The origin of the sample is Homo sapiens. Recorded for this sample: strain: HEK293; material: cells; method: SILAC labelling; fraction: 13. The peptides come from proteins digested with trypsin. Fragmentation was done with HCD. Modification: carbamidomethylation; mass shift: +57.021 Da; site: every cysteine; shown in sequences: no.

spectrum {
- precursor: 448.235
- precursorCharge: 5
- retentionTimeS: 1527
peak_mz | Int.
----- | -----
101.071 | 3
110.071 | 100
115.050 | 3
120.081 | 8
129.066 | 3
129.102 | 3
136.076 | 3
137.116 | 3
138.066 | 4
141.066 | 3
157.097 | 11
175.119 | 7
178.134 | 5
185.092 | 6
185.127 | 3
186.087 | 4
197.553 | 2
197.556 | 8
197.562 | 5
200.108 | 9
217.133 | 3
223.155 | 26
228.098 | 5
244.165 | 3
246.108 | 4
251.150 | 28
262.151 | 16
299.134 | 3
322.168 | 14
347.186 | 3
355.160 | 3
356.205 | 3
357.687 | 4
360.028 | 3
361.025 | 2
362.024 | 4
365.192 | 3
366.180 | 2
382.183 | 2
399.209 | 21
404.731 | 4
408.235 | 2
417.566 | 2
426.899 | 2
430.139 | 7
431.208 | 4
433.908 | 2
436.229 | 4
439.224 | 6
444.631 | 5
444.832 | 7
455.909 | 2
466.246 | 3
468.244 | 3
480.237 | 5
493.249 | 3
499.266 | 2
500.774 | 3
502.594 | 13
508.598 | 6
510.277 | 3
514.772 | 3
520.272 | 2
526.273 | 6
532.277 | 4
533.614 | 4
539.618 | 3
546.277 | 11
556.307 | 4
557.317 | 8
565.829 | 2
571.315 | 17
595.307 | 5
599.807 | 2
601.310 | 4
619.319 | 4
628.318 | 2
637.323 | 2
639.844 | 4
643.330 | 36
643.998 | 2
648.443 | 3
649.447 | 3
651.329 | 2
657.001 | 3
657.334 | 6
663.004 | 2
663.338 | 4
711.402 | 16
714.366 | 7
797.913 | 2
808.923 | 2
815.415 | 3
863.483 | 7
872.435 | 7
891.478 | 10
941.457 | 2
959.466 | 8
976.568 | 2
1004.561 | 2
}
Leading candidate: HLGGAGQGPRPLHSGTAPFHSR [0.99]
Modified residues: none
Molecular formula: C97H149N35O27
Monoisotopic mass: 2236.1362 Da
Matched intensity: 65%
Protein: Alpha-(1,3)-fucosyltransferase 4 (FUT4, P22083)
Neutral mass: 2236.139 Da
Stretches of unproven order: H1-L2, G8-R10
Assignments: 175.12 = y_1, 262.15 = y_2, 399.21 = y_3, 200.11 = y_3++, 546.28 = y_4, 643.33 = y_5, 322.17 = y_5++, 714.37 = y_6, 357.69 = y_6++, 815.42 = y_7, 872.44 = y_8, 959.47 = y_9, 480.24 = y_9++, 366.18 = y_10+++, 808.92 = y_15++, 539.62 = y_15+++, 601.31 = y_17+++, 644.00 = y_19+++, 663.00 = y_20+++, 251.15 = b_2, 365.19 = b_4, 436.23 = b_5, 493.25 = b_6, 466.25 = b_10++, 514.77 = b_11++, 571.32 = b_12++, 639.84 = b_13++, 426.90 = b_13+++, 455.91 = b_14+++, 508.60 = b_16+++, 797.91 = b_17++, 532.28 = b_17+++, 382.18 = y_3-NH3, 941.46 = y_9-H2O, 347.19 = b_4-H2O, 223.16 = a_2, 408.24 = a_5, 444.63 = prec-H2O^5, 444.83 = prec-NH3^5, 115.05 = internal-GG, 129.07 = internal-GA, 186.09 = internal-GQ, 228.10 = internal-SGT-H2O, 246.11 = internal-SGT, 101.07 = immonium Q, 110.07 = immonium H, 120.08 = immonium F, 663.34 = y_20+++ isotope